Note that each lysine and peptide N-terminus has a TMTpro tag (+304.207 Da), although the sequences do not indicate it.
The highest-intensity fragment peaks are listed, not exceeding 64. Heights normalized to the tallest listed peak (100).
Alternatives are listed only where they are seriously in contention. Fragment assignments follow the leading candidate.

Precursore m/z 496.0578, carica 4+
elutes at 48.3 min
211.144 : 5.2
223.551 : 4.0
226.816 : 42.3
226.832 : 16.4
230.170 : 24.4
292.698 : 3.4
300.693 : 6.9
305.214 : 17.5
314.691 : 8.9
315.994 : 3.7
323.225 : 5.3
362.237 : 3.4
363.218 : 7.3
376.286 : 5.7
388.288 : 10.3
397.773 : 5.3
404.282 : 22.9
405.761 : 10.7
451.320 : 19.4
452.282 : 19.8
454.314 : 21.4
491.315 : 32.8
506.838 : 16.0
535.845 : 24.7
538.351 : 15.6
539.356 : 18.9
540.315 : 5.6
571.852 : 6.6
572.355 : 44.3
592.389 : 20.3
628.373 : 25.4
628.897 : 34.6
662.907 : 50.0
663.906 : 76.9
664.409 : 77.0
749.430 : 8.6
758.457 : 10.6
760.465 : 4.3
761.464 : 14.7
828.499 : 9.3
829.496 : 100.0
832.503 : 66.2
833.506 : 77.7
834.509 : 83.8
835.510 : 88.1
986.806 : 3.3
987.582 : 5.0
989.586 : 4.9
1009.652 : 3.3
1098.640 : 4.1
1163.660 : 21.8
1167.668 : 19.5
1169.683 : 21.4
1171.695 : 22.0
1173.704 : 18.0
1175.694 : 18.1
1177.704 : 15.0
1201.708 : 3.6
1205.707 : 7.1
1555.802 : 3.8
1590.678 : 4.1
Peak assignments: 451.320 [y1 +K], 506.838 [y3^2 +EK], 572.355 [y4^2 +M], 628.897 [y5^2 +L], 404.282 [b1 +V], 491.315 [b2 +S], 628.373 [b3 +H], 314.691 [b3^2], 363.218 [b4^2 +P], 376.286 [a1], 305.214 [intact tag]
Matches:
1. VSHPLMEKK | 99%
Molecular formula: C71[13C]21H156N16[15N]6O22S
Theoretical neutral mass: 1980.2012 Da
Precursor mass error: +0.5 ppm
Share of listed intensity explained: 17%
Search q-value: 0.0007
Source protein: ATP synthase gamma chain (atpG, Q6MGM6)
Position in protein: 62-70
Taxon: Bdellovibrio bacteriovorus
Residues whose order the peaks leave open: E7-K8

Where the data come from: The sample material stems from Bdellovibrio bacteriovorus HD100. The sample: strain: HD100 and K-12 MG1655; material: cell pellet; genotype: wild type; medium: Ca/HEPES buffer. The protein sample was treated with trypsin for digestion. For these measurements the instrument was Orbitrap Fusion Lumos.